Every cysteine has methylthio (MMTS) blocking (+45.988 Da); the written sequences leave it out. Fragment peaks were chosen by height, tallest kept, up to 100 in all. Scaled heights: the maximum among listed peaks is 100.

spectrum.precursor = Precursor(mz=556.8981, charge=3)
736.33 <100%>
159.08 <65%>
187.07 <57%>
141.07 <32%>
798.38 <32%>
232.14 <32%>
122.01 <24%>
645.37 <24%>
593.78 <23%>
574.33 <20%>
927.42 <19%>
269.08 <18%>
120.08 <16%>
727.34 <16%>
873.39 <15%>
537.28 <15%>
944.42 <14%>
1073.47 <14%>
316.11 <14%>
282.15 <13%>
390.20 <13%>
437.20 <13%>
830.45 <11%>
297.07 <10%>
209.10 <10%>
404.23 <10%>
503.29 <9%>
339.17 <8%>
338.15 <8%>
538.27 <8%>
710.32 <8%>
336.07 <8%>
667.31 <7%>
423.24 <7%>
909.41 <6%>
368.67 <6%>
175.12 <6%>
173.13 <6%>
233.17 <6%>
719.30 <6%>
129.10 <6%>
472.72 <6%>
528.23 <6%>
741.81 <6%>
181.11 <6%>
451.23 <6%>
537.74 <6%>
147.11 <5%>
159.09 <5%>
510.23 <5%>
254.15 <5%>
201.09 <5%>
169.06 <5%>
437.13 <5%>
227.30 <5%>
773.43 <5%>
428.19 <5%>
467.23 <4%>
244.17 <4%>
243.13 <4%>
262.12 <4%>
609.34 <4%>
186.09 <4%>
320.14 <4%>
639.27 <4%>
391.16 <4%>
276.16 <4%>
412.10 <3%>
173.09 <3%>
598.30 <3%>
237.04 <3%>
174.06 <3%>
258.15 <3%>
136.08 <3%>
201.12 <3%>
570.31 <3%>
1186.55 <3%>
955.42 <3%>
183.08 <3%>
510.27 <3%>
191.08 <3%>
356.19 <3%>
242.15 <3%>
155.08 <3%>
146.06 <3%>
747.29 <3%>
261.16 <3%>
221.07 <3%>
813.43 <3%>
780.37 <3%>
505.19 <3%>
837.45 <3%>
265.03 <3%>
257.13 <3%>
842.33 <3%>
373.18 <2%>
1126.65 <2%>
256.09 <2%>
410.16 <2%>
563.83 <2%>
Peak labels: 175.12: y1, 232.14: y2, 510.23: y4, 639.27: y5, 736.33: y6, 368.67: y6++, 873.39: y7, 437.20: y7++, 944.42: y8, 472.72: y8++, 1073.47: y9, 1186.55: y10, 593.78: y10++, 667.31: y11++, 741.81: y12++, 187.07: b2, 336.07: b3, 719.30: y6-NH3, 428.19: y7-H2O++, 528.23: y9-H2O++, 169.06: b2-H2O, 159.08: a2, 173.09: int. EA-CO, 181.11: int. AH-CO, 183.08: int. EA-H2O, 201.09: int. EA, 209.10: int. AH, 233.17: int. FI-CO, 237.04: int. DC-CO, 243.13: int. IE, 261.16: int. FI, 265.03: int. DC, 269.08: int. CF-CO, 297.07: int. CF, 320.14: int. EAH-H2O, 338.15: int. EAH, 410.16: int. CFI, 412.10: int. DCF, 451.23: int. IEAH, 505.19: int. PEYD, 120.08: imm F, 136.08: imm Y
Best hit: ADCFIEAHPEYDGR (almost certain)
Modified residues: only the fixed ones | Monoisotopic mass: 1667.6708 Da | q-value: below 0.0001 | Order not fixed by the main ion series: A1-D2, Y11-D12

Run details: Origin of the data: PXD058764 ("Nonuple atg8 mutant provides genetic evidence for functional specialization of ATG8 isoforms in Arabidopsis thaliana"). The origin of the sample is Arabidopsis thaliana. Experimental condition: strain: Col-0; material: seedlings, 7-day-old; extract: streptavidin pull-down of biotinylated proteins, on-bead trypsin digest. Digestion enzyme: trypsin. Measured on Orbitrap Exploris 480 (HCD).